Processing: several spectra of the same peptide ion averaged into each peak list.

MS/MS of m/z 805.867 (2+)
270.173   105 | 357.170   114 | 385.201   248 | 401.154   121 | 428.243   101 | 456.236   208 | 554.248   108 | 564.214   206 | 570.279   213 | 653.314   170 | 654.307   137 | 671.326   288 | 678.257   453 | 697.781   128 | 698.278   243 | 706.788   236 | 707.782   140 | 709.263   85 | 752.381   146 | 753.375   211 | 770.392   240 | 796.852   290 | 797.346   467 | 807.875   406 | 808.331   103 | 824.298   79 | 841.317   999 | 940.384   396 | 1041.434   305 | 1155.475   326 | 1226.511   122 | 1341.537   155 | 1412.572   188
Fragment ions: 270.17 is b3 | 357.17 is internal VADA | 385.20 is b4 | 401.15 is y3 | 428.24 is a5 | 456.24 is b5 | 564.21 is y4 | 570.28 is b6 | 653.31 is b7-H2O | 654.31 is b7-NH3 | 671.33 is b7 | 678.26 is y5 | 697.78 is y12-H2O++ | 698.28 is y12-NH3++ | 706.79 is y12++ | 752.38 is b8-H2O | 753.38 is b8-NH3 | 770.39 is b8 | 796.85 is p-H2O++ | 797.35 is p-NH3++ | 824.30 is y6-NH3 | 841.32 is y6 | 940.38 is y7 | 1041.43 is y8 | 1155.48 is y9 | 1226.51 is y10 | 1341.54 is y11 | 1412.57 is y12
Assignment: VVADANTVYNYHMN (confidence 99%)
Elemental formula: C70H103N19O23S
Theoretical neutral mass: 1609.7195 Da
Share of listed intensity explained: 89%
Bond coverage: 10 of 13

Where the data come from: The sample under study is from Zea mays. Fragmentation technique: CID.